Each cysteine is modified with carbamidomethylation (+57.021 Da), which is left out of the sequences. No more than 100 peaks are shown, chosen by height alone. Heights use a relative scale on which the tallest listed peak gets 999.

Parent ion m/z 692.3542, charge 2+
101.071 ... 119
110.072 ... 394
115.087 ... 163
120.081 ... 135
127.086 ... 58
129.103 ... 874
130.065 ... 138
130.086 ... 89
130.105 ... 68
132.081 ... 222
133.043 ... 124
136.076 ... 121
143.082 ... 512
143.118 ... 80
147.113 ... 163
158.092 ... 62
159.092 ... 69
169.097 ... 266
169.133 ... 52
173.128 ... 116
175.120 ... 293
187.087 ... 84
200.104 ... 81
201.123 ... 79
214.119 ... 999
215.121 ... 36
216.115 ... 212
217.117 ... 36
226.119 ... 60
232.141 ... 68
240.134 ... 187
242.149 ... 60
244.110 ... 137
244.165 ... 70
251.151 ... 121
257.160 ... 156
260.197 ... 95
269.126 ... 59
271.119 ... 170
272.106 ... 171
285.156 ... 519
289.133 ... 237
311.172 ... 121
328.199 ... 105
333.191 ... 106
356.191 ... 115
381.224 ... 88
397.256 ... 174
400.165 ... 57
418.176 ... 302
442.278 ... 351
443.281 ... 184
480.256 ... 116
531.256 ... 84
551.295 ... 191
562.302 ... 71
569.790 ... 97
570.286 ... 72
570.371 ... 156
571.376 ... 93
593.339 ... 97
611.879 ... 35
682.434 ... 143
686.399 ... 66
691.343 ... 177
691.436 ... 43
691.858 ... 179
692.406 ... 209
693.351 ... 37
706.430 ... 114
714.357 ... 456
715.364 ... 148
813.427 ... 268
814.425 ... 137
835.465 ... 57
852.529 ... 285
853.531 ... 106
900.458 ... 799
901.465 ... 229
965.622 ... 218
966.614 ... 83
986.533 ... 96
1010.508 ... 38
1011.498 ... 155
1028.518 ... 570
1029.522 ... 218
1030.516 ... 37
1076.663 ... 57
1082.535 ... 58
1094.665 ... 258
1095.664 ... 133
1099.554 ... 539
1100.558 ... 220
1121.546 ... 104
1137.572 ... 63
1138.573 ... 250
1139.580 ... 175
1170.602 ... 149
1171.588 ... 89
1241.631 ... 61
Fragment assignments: y1 +R 175.120, y3 +SA 333.191, y4 +F 480.256, y5 +A 551.295, y6 +Y 714.357, y7 +V 813.427, y8 +S 900.458, y9 +Q 1028.518, y10 +A 1099.554, y11 +A 1170.602, y12 +A 1241.631, b2 +AA 143.082, b3 +A 214.119, b4 +A 285.156, b5 +A 356.191, y1-17 158.092, y9-18 1010.508, y9-17 1011.498, y10-17 1082.535, a2 115.087, a4 257.160, a5 328.199, internal AQ 200.104, imm. Q 101.071, imm. F 120.081, imm. Y 136.076, b3 iso1 215.121, y6 iso1 715.364, y7 iso1 814.425, y8 iso1 901.465, y9 iso1 1029.522, y10 iso1 1100.558
Best hit: AAAAAQSVYAFSAR 0.99
Modifications: none
Theoretical neutral mass: 1382.6943 Da
Error: -0.3 ppm
Matched intensity: 45%
Backbone bonds with an ion: 11 of 13
Protein match: Glutathione peroxidase 1 (GPX1, P07203)
Location: 9-22
Species: Homo sapiens
Neutral mass: 1382.694 Da

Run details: The sample comes from Homo sapiens. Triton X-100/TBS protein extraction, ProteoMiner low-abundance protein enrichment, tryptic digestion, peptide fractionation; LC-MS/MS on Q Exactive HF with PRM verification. Sample details: material: liver tissue; method: LC-MS/MS, Q Exactive HF. Fragmented using HCD.